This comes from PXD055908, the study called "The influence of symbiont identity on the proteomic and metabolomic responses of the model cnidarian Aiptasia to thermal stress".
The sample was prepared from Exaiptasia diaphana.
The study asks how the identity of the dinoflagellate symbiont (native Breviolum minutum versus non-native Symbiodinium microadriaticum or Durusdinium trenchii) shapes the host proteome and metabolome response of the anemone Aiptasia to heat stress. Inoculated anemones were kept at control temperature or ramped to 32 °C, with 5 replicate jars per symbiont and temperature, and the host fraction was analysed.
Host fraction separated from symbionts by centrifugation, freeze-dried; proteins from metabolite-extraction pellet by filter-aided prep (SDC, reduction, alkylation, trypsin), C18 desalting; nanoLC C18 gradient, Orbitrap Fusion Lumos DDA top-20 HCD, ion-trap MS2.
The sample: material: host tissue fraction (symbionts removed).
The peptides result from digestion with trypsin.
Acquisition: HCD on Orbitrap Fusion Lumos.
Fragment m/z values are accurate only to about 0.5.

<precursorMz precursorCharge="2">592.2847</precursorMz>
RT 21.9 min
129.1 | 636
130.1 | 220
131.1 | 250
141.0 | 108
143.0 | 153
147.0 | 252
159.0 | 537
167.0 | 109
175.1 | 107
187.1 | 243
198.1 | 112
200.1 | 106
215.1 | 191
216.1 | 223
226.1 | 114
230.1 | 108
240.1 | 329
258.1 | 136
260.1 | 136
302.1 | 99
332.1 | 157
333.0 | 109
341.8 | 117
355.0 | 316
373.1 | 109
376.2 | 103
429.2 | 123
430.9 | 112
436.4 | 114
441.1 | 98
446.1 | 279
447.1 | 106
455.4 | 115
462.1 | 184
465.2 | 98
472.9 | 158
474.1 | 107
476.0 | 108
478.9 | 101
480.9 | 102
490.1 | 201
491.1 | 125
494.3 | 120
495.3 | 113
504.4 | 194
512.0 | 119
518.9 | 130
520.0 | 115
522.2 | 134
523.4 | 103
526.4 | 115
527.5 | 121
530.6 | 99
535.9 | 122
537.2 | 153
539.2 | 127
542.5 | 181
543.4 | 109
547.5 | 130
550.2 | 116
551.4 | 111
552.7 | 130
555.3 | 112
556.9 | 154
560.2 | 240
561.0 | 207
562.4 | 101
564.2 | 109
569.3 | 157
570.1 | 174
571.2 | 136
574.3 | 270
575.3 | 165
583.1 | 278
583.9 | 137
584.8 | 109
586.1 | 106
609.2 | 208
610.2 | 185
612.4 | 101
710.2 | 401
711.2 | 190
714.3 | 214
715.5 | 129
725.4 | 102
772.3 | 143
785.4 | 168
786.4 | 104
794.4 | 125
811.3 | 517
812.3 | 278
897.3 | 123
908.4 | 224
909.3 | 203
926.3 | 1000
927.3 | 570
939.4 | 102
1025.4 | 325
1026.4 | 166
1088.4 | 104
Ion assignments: 147.0 [y1 +K]; 332.1 [y3 +GQ]; 446.1 [y4 +N]; 609.2 [y5 +Y]; 710.2 [y6 +T]; 811.3 [y7 +T]; 926.3 [y8 +D]; 1025.4 [y9 +V]; 159.0 [b2 +AS]; 258.1 [b3 +V]; 373.1 [b4 +D]; 129.1 [y1-H2O]; 429.2 [y4-NH3]; 908.4 [y8-H2O]; 141.0 [b2-H2O]; 240.1 [b3-H2O]; 355.0 [b4-H2O]; 131.1 [a2]; 230.1 [a3]; 583.1 [parent-H2O 2+]; 447.1 [y4 iso1]; 711.2 [y6 iso1]; 812.3 [y7 iso1]; 927.3 [y8 iso1]; 1026.4 [y9 iso1]
Putative IDs:
  ASVDTTYNGQK (almost certain, 99%)
Modifications: none
Intensity explained: 42%
Backbone bonds with an ion: 8 of 10
Measured neutral mass: 1182.555 Da
Residues whose order the peaks leave open: A1-S2, G9-Q10